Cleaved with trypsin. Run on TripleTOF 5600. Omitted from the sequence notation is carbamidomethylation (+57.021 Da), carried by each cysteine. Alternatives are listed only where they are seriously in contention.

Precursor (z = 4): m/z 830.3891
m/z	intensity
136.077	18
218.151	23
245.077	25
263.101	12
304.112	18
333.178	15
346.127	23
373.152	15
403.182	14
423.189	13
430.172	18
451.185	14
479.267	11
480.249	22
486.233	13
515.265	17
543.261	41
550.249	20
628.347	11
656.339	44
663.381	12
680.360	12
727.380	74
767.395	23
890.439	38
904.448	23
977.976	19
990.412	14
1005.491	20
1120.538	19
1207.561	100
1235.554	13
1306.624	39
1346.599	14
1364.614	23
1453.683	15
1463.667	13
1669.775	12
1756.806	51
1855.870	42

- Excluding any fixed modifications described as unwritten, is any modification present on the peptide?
  Yes. Mods: oxidation on M3.

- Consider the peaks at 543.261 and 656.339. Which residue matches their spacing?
  The gap equals 113.078 and corresponds to leucine or isoleucine (L/I), which has a residue mass of 113.084.

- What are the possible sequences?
  GPM[Oxidation]AGILAYTEDEVVSTDFVSDTHSSIFDAK
Certainty: 0.85
Lower-ranked matches: PGM[Oxidation]AGILAYTEDEVVSTDFVSDTHSSIFDAK 0.15
The order of two neighbouring residues is in doubt.

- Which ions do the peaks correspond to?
  218.151,y2 +AK
333.178,y3 +D
480.249,y4 +F
680.360,y6 +SI
767.395,y7 +S
904.448,y8 +H
1005.491,y9 +T
1207.561,y11 +SD
1306.624,y12 +V
1453.683,y13 +F
1669.775,y15 +TD
1756.806,y16 +S
1855.870,y17 +V
977.976,y18²⁺ +V
373.152,b4
430.172,b5 +G
543.261,b6 +I
656.339,b7 +L
727.380,b8 +A
890.439,b9 +Y
1120.538,b11 +TE
1235.554,b12 +D
1364.614,b13 +E
1463.667,b14 +V
663.381,b8-CH4SO
1346.599,b13-H2O
515.265,a6
628.347,a7
245.077,ED internal
263.101,DF internal
304.112,STD internal
346.127,TED internal
403.182,VSTD internal
451.185,STDF internal
136.077,Imm-Y

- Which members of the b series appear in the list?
  b4, b5, b6, b7, b8, b9, b11, b12, b13 and b14.